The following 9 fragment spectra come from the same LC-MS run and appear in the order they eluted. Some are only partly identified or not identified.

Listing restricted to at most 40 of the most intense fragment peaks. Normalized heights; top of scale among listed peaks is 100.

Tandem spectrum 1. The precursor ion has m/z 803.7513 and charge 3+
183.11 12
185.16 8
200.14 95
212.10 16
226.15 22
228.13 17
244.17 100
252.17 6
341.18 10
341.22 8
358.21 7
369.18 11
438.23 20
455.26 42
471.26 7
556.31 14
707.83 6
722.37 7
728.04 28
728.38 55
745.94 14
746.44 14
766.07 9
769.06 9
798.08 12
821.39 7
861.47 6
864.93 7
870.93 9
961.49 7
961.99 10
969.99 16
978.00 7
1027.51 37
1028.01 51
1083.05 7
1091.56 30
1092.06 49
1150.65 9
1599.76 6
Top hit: NIKDW(diox)DDLARPGVEVITPNPK
Conf.: probable, 85%
Mods: dioxidation on W5; Calculated mass: 2408.2336 Da; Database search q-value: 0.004; Protein match: Sulfate ABC transporter, periplasmic sulfate-binding protein (Cthe_2531, A3DIF4); Protein's organism: Acetivibrio thermocellus
Annotated peaks: 200.14 a2+; 212.10 int. PN; 226.15 y2-H2O+; 228.13 b2+; 244.17 y2+; 341.18 y3-NH3+; 358.21 y3+; 438.23 y4-NH3+; 455.26 y4+; 471.26 b4+; 556.31 y5+; 728.04 y19+++; 728.38 y19+++ M+1; 745.94 y14++; 746.44 y14++ M+1; 798.08 precursor-NH3+++; 821.39 b14++; 870.93 b15++; 961.49 y17-NH3++; 961.99 y17-NH3++ M+1; 969.99 y17++; 978.00 b17++; 1027.51 y18++; 1028.01 y18++ M+1; 1083.05 y19-NH3++; 1091.56 y19++; 1092.06 y19++ M+1; 1150.65 y11+

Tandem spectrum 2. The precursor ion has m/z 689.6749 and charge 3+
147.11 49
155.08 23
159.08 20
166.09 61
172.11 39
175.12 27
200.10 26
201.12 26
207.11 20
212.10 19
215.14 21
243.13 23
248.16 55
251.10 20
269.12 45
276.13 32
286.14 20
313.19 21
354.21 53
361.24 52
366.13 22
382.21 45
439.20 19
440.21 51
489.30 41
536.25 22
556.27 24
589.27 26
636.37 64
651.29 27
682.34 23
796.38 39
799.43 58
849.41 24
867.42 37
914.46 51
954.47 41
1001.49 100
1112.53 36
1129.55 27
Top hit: GGPGLGDIQ(deam)AAQSDYFQLTK
Conf.: probable, 95%
Mods: deamidation on Q9; Calculated mass: 2065.9956 Da; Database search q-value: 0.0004; Protein match: Ketoisovalerate oxidoreductase subunit VorB (VOR) (2-oxoisovalerate oxidoreductase beta chain) (2-oxoisovalerate ferredoxinreductase subunit beta) (COPRO5265_0785, B5Y8N5); Protein's organism: Coprothermobacter proteolyticus
Annotated peaks: 147.11 y1+; 155.08 int. GP; 172.11 int. AQ-CO; 200.10 int. AQ; 212.10 b3+; 215.14 int. LT; 243.13 int. IQ(deam); 248.16 y2+; 269.12 b4+; 276.13 int. FQ; 286.14 int. LGD; 354.21 a5+; 361.24 y3+; 366.13 int. SDY; 382.21 b5+; 439.20 int. YFQ; 440.21 int. PGLGD; 489.30 y4+; 536.25 b7-H2O+; 556.27 y9-H2O++; 636.37 y5+; 796.38 b9+; 799.43 y6+; 849.41 b10-H2O+; 867.42 b10+; 914.46 y7+; 1001.49 y8+; 1112.53 y9-NH3+; 1129.55 y9+

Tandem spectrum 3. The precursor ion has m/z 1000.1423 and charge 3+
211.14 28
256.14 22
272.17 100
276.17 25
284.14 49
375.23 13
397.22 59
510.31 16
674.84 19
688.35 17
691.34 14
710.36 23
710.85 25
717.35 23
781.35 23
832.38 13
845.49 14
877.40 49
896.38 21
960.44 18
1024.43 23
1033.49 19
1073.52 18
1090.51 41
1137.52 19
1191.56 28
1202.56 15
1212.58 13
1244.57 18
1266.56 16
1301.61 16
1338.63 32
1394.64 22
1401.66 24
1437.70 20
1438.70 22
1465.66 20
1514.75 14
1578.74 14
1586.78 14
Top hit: LPWLSNTEGGVGHALAQEIQDATGM(ox)ETR with an M+1 precursor
Conf.: likely, 75%
Could also be: LPWLSN(deam)TEGGVGHALAQEIQDATGM(ox)ETR (unlikely, 15%)
Either deamidation, or the instrument picked a heavier isotope.
Protein match: 6-phosphofructokinase (COPRO5265_0668, B5Y8B9); Protein's organism: Coprothermobacter proteolyticus
Annotated peaks (best match): 211.14 b2+; 276.17 y2+; 397.22 b3+; 510.31 b4+; 674.84 b13++; 710.36 b14++; 710.85 b14++ M+1; 717.35 y7-CH4SO+; 781.35 y7+; 832.38 y8-CH4SO+; 896.38 y8+; 960.44 y9-CH4SO+; 1024.43 y9+; 1073.52 y10-CH4SO+; 1137.52 y10+; 1202.56 y11-CH4SO+; 1212.58 y24-CH4SO++; 1244.57 y24++; 1266.56 y11+; 1401.66 y13-CH4SO+; 1465.66 y13+; 1514.75 y14-CH4SO+; 1578.74 y14+; 1586.78 b16-NH3+

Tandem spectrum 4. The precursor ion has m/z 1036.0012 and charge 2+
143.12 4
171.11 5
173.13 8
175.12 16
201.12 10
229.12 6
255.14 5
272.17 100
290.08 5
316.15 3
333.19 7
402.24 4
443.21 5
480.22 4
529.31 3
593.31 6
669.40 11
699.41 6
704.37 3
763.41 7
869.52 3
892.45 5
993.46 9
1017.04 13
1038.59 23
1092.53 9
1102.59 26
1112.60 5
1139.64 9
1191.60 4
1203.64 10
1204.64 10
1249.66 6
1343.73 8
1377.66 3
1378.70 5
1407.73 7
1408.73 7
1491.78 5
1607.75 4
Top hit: SIEN(deam)SMGFTPLEGIIM(ox)GTR with an M+1 precursor
Conf.: probable, 85%
Could also be: SIENSMGFTPLEGIIM(ox)GTR with an M+2 precursor (unlikely, 5%)
Either deamidation, or the instrument picked a heavier isotope.
Mods: deamidation on N4 and oxidation on M16; Calculated mass: 2068.9809 Da; Protein match: Acetate kinase (ackA, F4LVK7); Protein's organism: Tepidanaerobacter acetatoxydans
Annotated peaks (best match): 173.13 a2+; 175.12 y1+; 201.12 b2+; 333.19 y3+; 480.22 y4+; 529.31 y5-CH4SO+; 593.31 y5+; 699.41 y7-CH4SO+; 704.37 y13++; 763.41 y7+; 892.45 y8+; 1038.59 y10-CH4SO+; 1102.59 y10+; 1139.64 y11-CH4SO+; 1203.64 y11+; 1204.64 y11+ M+1; 1343.73 y13-CH4SO+; 1407.73 y13+; 1408.73 y13+ M+1

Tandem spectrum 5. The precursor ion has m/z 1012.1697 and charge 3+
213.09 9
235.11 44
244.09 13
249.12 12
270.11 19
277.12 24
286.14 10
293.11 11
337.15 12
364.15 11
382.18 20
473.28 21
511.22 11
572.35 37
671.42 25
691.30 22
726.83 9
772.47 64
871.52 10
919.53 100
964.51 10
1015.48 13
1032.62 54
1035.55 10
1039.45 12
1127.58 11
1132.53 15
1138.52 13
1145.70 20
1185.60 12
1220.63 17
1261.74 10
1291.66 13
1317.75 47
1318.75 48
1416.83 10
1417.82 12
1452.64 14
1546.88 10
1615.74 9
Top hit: C(cam)AFESGQTQSM(ox)KDEVGDLLFTVVNLAR with an M+3 precursor
Conf.: probable, 85%
Mods: carbamidomethylation on C1 and oxidation on M11; Calculated mass: 3030.4427 Da; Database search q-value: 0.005; Protein match: MazG family protein (COPRO5265_0540, B5Y801); Protein's organism: Coprothermobacter proteolyticus
Annotated peaks: 249.12 int. FT; 277.12 int. FE; 286.14 int. EVG; 364.15 int. FES; 473.28 y4+; 572.35 y5+; 671.42 y6+; 772.47 y7+; 919.53 y8+; 1032.62 y9+; 1145.70 y10+; 1317.75 y12+; 1318.75 y12+ M+1; 1416.83 y13+; 1417.82 y13+ M+1

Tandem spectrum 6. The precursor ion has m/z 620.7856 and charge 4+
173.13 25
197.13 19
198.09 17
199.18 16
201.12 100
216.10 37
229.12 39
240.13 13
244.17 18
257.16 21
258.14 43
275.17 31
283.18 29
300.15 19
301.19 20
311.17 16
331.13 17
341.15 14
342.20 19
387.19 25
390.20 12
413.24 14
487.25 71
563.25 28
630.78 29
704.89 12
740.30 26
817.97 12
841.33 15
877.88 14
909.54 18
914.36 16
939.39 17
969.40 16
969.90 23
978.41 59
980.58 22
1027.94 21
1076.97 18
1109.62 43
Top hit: AGSLPVSDFVNYIYENWPDQK with a potassium ion in place of a proton (+37.956 Da) (unlocalised)
Conf.: possible, 40%
Annotated peaks: 198.09 b3-H2O+; 216.10 b3+; 257.16 y2-H2O+; 258.14 y2-NH3+; 275.17 y2+; 311.17 b4-H2O+; 341.15 int. PDQ; 390.20 y3+; 487.25 y4+; 969.40 y15-H2O++; 969.90 y15-NH3++; 978.41 y15++; 1027.94 y16++

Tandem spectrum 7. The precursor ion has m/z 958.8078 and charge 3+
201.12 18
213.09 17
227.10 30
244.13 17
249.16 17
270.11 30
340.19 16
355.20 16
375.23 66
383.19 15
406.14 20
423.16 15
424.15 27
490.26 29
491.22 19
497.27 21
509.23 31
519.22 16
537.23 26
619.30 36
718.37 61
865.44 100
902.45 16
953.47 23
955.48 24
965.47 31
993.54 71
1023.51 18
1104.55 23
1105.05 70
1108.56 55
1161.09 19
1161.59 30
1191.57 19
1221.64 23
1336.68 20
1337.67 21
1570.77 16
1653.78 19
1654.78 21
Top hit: not identified

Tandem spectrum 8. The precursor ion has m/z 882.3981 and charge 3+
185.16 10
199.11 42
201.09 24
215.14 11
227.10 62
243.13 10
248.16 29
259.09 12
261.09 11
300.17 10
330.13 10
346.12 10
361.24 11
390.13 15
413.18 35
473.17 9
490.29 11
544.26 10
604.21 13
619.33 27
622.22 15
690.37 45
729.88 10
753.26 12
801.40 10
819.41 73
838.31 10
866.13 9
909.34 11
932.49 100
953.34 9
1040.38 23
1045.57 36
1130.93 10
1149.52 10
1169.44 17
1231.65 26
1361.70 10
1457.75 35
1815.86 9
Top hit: MTMEEMAESFPEWLLEAEELTK with an M+1 precursor
Conf.: confident, 99%
Mods: none; Calculated mass: 2643.1794 Da; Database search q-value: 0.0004; Protein match: Bifunctional glucose-6-phosphate/mannose-6-phosphate isomerase C-terminal domain-containing protein (COPRO5265_1302, B5YA06); Protein's organism: Coprothermobacter proteolyticus
Annotated peaks: 199.11 int. PE-CO; 201.09 int. AE; 215.14 int. LT; 227.10 int. PE; 243.13 int. LE; 248.16 y2+; 259.09 int. EE; 261.09 int. ME; 300.17 int. WL; 330.13 int. EAE; 346.12 b3-H2O+; 361.24 y3+; 390.13 int. MEE; 413.18 int. PEW; 490.29 y4+; 604.21 b5-H2O+; 619.33 y5+; 622.22 b5+; 690.37 y6+; 753.26 b6+; 801.40 y7-H2O+; 819.41 y7+; 932.49 y8+; 953.34 b8+; 1040.38 b9+; 1045.57 y9+; 1169.44 b10-H2O+; 1231.65 y10+; 1457.75 y12+

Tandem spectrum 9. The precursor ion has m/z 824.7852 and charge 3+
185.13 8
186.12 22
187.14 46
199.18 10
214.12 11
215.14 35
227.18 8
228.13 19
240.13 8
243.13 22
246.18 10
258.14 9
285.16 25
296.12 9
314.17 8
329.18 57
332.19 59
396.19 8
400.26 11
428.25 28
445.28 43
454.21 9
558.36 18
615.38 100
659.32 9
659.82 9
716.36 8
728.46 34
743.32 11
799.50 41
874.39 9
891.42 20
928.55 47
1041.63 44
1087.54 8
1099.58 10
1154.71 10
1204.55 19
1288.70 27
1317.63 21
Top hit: TLNVFSDNPSELILEALGIIGQK with an M+1 precursor
Conf.: confident, 99%
Mods: none; Calculated mass: 2470.3319 Da; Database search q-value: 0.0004; Protein match: Transcriptional regulator (Cthe_2890, A3DJF9); Protein's organism: Acetivibrio thermocellus
Annotated peaks: 185.13 int. AL; 186.12 int. NV-CO; 187.14 a2+; 199.18 int. LI-CO; 214.12 int. NV; 215.14 b2+; 227.18 int. LI; 228.13 int. LN; 243.13 int. EL; 258.14 y2-NH3+; 314.17 int. LEA; 329.18 b3+; 332.19 y3+; 400.26 y8++; 428.25 b4+; 445.28 y4+; 558.36 y5+; 615.38 y6+; 728.46 y7+; 799.50 y8+; 874.39 b8-NH3+; 891.42 b8+; 928.55 y9+; 1041.63 y10+; 1154.71 y11+; 1204.55 b11+; 1317.63 b12+

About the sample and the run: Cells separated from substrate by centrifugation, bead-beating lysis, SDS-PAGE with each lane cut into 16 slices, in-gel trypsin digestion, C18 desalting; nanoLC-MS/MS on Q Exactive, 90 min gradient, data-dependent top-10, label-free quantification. Experimental condition: organism: SEM1b microbial consortium (Ruminiclostridium thermocellum, Coprothermobacter proteolyticus, Methanothermobacter thermautotrophicus and others); material: cells from culture; medium: spruce cellulose medium; time: 13 h. The peptides result from digestion with trypsin. Run on Q Exactive, fragmented with HCD.